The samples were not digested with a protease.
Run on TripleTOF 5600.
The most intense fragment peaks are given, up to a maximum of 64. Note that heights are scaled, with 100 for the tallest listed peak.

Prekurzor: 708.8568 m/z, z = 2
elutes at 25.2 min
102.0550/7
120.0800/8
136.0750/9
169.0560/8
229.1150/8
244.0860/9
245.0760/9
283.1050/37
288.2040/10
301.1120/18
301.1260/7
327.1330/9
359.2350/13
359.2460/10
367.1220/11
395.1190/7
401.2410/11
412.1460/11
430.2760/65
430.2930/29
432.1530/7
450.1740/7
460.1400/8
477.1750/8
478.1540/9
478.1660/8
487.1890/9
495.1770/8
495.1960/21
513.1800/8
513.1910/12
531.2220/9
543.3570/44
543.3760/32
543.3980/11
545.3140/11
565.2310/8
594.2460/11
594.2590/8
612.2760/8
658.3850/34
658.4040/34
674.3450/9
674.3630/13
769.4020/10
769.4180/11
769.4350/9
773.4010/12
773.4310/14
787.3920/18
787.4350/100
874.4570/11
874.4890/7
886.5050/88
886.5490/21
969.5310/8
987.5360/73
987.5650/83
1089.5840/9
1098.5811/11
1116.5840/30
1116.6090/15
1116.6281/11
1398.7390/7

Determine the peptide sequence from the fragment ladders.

The precursor has m/z 708.8568 and charge 2+, which gives a neutral mass of 1415.699 Da.

y ladder, read from the C-terminal end, beginning with water plus a proton (19.018):
y2 288.2040: +269.1862 = perhaps L/I + R (order unknown)
y3 359.2350: +71.0310 = A
y4 430.2760: +71.0410 = A
y5 543.3570: +113.0810 = L/I
y6 658.3850: +115.0280 = D
y7 787.4350: +129.0500 = E
y8 886.5050: +99.0700 = V
y9 987.5360: +101.0310 = T
y10 1116.5840: +129.0480 = E
MH+ - last y ion: 300.12 = perhaps H + Y, or N + W (order unknown)

b fragments, read from the N-terminus, starting with one proton (1.007):
b? 301.1120: +300.1047 = perhaps H + Y, or N + W (order unknown)
b? 531.2220: +230.1100 = perhaps E + T, or M + V (order unknown)

These steps get as far as <gap 300.1047>ETVEDLAA<gap 269.1862>, leaving the gaps open. I and L are not distinguished.

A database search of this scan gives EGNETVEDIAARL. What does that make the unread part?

EGN weighs 300.107, for the gap of 300.1047.
RL weighs 269.185, for the gap of 269.1862.
The peptide's calculated mass is 1415.689 Da.

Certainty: confident
Fragment assignments:
- y2 +RL, 288.2040
- y3 +A, 359.2350
- y4 +A, 430.2760
- y5 +I, 543.3570
- y6 +D, 658.3850
- y7 +E, 787.4350
- y8 +V, 886.5050
- y9 +T, 987.5360
- y10 +E, 1116.5840
- b3 +EGN, 301.1120
- b5 +ET, 531.2220
- y7-18, 769.4180
- y9-18, 969.5310
- y10-18, 1098.5811
- b2-18, 169.0560
- b3-18, 283.1050
- b4-18, 412.1460
- b5-18, 513.1910
- b6-18, 612.2760
- a1, 102.0550
- int VE, 229.1150
- int ED, 245.0760